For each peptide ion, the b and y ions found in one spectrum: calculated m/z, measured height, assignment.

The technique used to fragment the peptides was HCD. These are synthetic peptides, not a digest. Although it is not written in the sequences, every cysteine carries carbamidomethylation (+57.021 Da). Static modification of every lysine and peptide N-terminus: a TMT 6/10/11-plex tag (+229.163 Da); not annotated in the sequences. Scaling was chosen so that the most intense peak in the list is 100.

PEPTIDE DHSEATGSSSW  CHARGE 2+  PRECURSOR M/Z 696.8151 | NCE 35
205.097	86	y(1)
292.129	70	y(2)
345.197	24	b(1)
379.161	4	y(3)
385.188	100	b(5)++
435.711	43	b(6)++
464.222	77	b(7)++
466.193	2	y(4)
482.256	40	b(2)
507.738	35	b(8)++
523.215	3	y(5)
551.254	8	b(9)++
569.288	24	b(3)
594.770	3	b(10)++
624.262	5	y(6)
698.331	69	b(4)
769.368	58	b(5)
870.415	24	b(6)
927.437	25	b(7)
1014.469	20	b(8)
1101.501	9	b(9)
1188.533	6	b(10)

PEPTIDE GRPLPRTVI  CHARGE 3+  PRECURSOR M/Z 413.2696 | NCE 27
132.102	25	y(1)
222.150	100	b(2)++
231.170	3	y(2)
287.192	2	b(1)
293.190	4	y(5)++
327.218	18	b(4)++
398.258	10	y(7)++
443.293	7	b(2)
453.795	3	b(6)++
476.309	3	y(8)++
488.319	2	y(4)
540.346	13	b(3)
553.853	2	b(8)++
585.372	46	y(5)
795.509	29	y(7)

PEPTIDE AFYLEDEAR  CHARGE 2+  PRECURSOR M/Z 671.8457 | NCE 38
175.119	64	y(1)
246.156	100	y(2)
301.207	51	b(1)
375.199	80	y(3)
448.276	44	b(2)
490.226	20	y(4)
611.339	60	b(3)
619.268	6	y(5)
724.423	29	b(4)
732.352	9	y(6)
853.466	16	b(5)
895.416	11	y(7)
968.493	40	b(6)
1042.484	15	y(8)
1097.535	11	b(7)

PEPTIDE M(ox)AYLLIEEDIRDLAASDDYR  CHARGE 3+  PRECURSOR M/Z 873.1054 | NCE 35
175.119	11	y(1)
338.182	100	y(2)
377.206	2	b(1)
448.243	1	b(2)
453.209	10	y(3)
611.306	3	b(3)
647.823	44	y(11)++
655.268	2	y(5)
705.336	3	y(12)++
724.390	5	b(4)
726.305	2	y(6)
769.858	4	y(13)++
797.342	4	y(7)
837.474	6	b(5)
854.445	2	b(12)++
890.921	1	y(15)++
910.427	6	y(8)
946.505	1	b(14)++
950.558	4	b(6)
982.024	1	b(15)++
1025.453	5	y(9)
1079.601	2	b(7)
1083.053	1	b(17)++
1085.537	2	y(18)++
1121.055	5	y(19)++
1140.567	8	b(18)++
1323.670	4	b(9)

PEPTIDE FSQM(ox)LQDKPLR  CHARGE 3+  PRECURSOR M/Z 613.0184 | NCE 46
175.119	100	y(1)
288.203	6	y(2)
371.760	77	y(4)++
377.239	54	b(1)
385.256	49	y(3)
464.271	52	b(2)
549.845	4	y(7)++
592.329	70	b(3)
739.365	6	b(4)
742.514	28	y(4)
857.541	3	y(5)
985.599	4	y(6)
1098.683	3	y(7)
1460.809	6	y(10)

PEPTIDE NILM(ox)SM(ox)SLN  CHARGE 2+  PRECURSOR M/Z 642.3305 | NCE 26
133.061	28	y(1)
246.145	21	y(2)
333.177	9	y(3)
457.297	18	b(2)
570.381	55	b(3)
717.417	100	b(4)
804.449	45	b(5)
951.484	55	b(6)
1038.516	91	b(7)
1151.600	13	b(8)

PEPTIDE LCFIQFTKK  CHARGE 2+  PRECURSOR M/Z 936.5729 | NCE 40
343.254	74	b(1)
376.276	60	y(1)
491.328	7	y(4)++
503.285	100	b(2)
555.358	4	y(5)++
611.900	6	y(6)++
650.353	91	b(3)
685.434	4	y(7)++
733.534	41	y(2)
748.939	8	b(8)++
763.437	54	b(4)
765.449	13	y(8)++
834.581	46	y(3)
891.496	61	b(5)
981.650	46	y(4)
1038.564	24	b(6)
1109.708	48	y(5)
1139.612	16	b(7)
1222.792	24	y(6)
1369.861	12	y(7)
1529.891	21	y(8)

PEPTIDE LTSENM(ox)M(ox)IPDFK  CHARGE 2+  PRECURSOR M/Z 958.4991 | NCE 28
343.254	23	b(1)
376.276	20	y(1)
444.302	14	b(2)
523.344	100	y(2)
531.334	7	b(3)
638.371	2	y(3)
660.377	16	b(4)
735.424	81	y(4)
774.419	9	b(5)
848.508	7	y(5)
921.455	6	b(6)
995.543	3	y(6)
1068.490	5	b(7)
1142.579	1	y(7)
1181.574	12	b(8)
1256.622	2	y(8)
1393.654	8	b(10)
1472.696	1	y(10)
1573.744	1	y(11)

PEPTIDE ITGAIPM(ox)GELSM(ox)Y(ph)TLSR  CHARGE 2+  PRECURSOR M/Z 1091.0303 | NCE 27
175.119	5	y(1)
262.151	3	y(2)
343.254	23	b(1)
375.235	2	y(3)
444.302	10	b(2)
476.283	2	y(4)
501.323	5	b(3)
572.361	26	b(4)
685.445	100	b(5)
719.312	1	y(5)
748.812	4	y(12)++
919.907	2	y(16)++
929.533	3	b(7)
953.380	5	y(7)
986.554	1	b(8)
1066.464	5	y(8)
1115.597	4	b(9)
1228.681	3	b(10)
1252.528	3	y(10)
1496.616	28	y(12)
1609.700	2	y(13)
1838.806	2	y(16)

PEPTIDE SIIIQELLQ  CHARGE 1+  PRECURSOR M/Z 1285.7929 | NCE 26
317.202	2	b(1)
430.286	7	b(2)
543.370	22	b(3)
630.346	1	y(5)
656.454	33	b(4)
743.430	1	y(6)
784.513	25	b(5)
913.556	57	b(6)
1026.640	93	b(7)
1139.724	100	b(8)

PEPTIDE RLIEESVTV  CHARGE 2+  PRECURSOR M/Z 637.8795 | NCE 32
118.086	9	y(1)
219.134	88	y(2)
318.202	2	y(3)
371.245	17	b(4)++
386.271	4	b(1)
435.766	34	b(5)++
479.282	88	b(6)++
499.355	2	b(2)
528.816	87	b(7)++
579.340	100	b(8)++
612.439	4	b(3)
741.482	5	b(4)
870.525	9	b(5)
957.557	28	b(6)
1056.625	29	b(7)
1157.673	4	b(8)

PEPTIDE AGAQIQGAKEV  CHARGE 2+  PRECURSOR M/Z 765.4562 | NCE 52
301.207	53	b(1)
358.229	79	b(2)
429.266	100	b(3)
557.324	89	b(4)
604.387	7	y(3)
615.356	2	y(10)++
670.409	12	b(5)
675.424	3	y(4)
732.445	7	y(5)
798.467	7	b(6)
855.489	7	b(7)
860.504	2	y(6)
926.526	2	b(8)

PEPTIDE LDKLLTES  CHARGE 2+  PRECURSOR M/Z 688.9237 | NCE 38
235.092	2	y(2)
336.140	3	y(3)
343.254	25	b(1)
458.281	76	b(2)
460.287	2	y(6)++
464.815	83	b(4)++
521.357	100	b(5)++
571.881	57	b(6)++
636.402	66	b(7)++
815.539	6	b(3)
919.566	22	y(6)
928.623	5	b(4)
1034.593	12	y(7)
1041.707	5	b(5)